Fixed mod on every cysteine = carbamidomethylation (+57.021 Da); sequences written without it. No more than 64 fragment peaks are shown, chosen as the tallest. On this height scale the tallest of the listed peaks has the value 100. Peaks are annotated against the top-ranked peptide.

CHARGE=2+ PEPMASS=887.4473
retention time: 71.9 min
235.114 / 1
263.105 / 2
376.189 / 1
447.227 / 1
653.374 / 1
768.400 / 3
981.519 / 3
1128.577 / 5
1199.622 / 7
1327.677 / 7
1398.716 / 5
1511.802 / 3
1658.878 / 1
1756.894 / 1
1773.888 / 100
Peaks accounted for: 263.11 = b2, 376.19 = b3, 447.23 = b4, 653.37 = y5, 768.40 = y6, 981.52 = y8, 1128.58 = y9, 1199.62 = y10, 1327.68 = y11, 1398.72 = y12, 1511.80 = y13, 1658.88 = y14, 1773.89 = prec
Matches:
#1 N(+0.98)FLAQAFNVDHDIIR (very high, 98%)
Modified residues: deamidation on N1; Mass error: -2.6 ppm; Share of listed intensity explained: 98%; Neutral mass: 1772.880 Da

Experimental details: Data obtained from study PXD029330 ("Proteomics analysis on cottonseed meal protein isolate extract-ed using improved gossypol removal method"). The sample comes from Gossypium hirsutum. The study developed an alkaline extraction with an acidified ethanol gossypol-removal step to make a cottonseed meal protein isolate fit for human food. Label-free shotgun proteomics compared the isolate before and after gossypol removal, with three biological replicates each. Digestibility fractions from an in vitro pepsin and trypsin/chymotrypsin assay were also profiled. Sample details: material: cottonseed meal protein isolate; treatment: gossypol removal (phosphoric acid in ethanol). Protease used: trypsin. Spectra from TripleTOF 6600.